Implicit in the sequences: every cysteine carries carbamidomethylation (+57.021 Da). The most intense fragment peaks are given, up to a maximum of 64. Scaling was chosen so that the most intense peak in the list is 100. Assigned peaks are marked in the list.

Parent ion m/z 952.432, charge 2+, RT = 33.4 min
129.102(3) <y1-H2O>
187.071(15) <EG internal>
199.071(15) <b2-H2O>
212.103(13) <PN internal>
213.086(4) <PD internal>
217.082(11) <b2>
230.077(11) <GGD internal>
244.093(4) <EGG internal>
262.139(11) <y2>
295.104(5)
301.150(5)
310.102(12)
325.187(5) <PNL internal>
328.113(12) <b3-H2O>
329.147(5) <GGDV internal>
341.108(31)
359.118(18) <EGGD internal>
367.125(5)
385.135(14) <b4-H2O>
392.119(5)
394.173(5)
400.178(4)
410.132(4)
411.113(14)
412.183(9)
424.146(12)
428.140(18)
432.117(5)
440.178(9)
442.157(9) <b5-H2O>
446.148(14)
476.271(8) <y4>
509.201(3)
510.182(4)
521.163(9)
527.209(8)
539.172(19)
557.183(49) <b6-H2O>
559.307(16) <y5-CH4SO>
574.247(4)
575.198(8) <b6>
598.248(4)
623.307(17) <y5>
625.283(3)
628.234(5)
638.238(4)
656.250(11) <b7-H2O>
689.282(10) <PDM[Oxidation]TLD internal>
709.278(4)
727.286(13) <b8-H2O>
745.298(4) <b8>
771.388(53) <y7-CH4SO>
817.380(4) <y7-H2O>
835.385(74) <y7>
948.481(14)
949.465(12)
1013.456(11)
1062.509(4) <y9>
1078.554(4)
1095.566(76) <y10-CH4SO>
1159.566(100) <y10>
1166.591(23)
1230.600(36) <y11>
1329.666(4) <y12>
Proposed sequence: ESEGGDVAPNLPDM[Oxidation]TLDK, 0.99
Calculated monoisotopic mass: 1902.8517 Da
Protein match: Mesoderm induction early response protein 2 (MIER2, Q8N344)
Protein positions: 106-123
Observed mass: 1902.849 Da
Order not shown by the fragments: E1-S2, E3-D6, N10-L11, P12-D13, T15-L16, D17-K18

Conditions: The origin of the sample is Homo sapiens. Digestion: trypsin. Precursor fragmentation: HCD.